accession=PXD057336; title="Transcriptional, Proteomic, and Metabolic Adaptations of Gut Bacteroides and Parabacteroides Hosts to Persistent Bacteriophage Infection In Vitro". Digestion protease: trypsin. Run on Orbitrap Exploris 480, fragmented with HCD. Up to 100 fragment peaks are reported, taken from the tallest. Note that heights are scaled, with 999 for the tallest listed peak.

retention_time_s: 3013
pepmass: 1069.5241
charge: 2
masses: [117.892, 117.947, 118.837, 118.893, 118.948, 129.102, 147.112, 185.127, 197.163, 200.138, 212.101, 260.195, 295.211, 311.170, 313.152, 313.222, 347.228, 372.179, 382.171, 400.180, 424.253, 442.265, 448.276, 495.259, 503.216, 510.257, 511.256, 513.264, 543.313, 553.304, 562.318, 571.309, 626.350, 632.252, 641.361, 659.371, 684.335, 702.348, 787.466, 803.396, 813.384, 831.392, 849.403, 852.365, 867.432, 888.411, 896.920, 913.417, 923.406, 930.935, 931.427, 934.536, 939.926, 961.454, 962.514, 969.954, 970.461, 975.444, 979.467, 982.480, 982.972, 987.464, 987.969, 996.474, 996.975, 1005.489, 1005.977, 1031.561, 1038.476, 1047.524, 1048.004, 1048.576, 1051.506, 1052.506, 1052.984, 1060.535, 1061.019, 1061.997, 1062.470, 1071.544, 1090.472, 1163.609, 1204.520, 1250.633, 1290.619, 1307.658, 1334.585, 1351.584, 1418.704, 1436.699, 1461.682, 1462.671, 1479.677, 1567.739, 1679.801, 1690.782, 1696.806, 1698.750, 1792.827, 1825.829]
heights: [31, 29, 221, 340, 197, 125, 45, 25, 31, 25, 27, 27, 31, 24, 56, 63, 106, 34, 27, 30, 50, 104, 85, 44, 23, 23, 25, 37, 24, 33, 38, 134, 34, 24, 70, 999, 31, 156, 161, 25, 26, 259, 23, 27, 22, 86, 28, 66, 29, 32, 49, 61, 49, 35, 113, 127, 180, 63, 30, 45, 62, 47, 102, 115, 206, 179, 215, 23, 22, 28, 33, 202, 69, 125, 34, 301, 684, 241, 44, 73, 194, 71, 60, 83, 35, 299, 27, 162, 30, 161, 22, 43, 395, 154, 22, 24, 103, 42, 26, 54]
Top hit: KALEEMEGSDNFKPNTSIK (99%)
PTMs: none | Formula: C91H148N24O33S | Calculated monoisotopic mass: 2137.0361 Da | Error: -1.2 ppm | Matched intensity: 68% | Source protein: Chaperone protein DnaJ (dnaJ, A0A412XUR8) | Residues: 363-381 | Species: Bacteroides intestinalis | Measured neutral mass: 2137.034 Da
Labelled peaks:
659.371  y6
1061.019  precursor-NH3++
1479.677  b13
1307.658  y12
831.392  b7
996.975  b18++ iso1
1048.576  y9
1090.472  b10
970.461  y17++ iso1
1351.584  b12
787.466  y7
1436.699  y13
702.348  b6
1567.739  y14
571.309  b5
969.954  y17++
129.102  y1-H2O
996.474  b18++
347.228  y3
442.265  b4
987.969  b18-H2O++ iso1
888.411  b8
448.276  y4
1250.633  y11
1163.609  y10
641.361  y6-H2O
913.417  y16++
313.222  b3
975.444  b9
934.536  y8
1204.520  b11
313.152  internal PNT
1825.829  y16
424.253  b4-H2O
939.926  b17++
987.464  b18-H2O++
147.112  y1
1062.470  a10
562.318  y5
513.264  internal PNTSI
961.454  y17-NH3++
1290.619  y12-NH3
553.304  b5-H2O
684.335  b6-H2O
295.211  b3-H2O
400.180  internal PNTS
1418.704  y13-H2O
212.101  internal PN
260.195  y2
813.384  b7-H2O
803.396  a7
185.127  internal AL
200.138  b2
1690.782  b15
543.313  a5
1031.561  y9-NH3
503.216  internal LEEM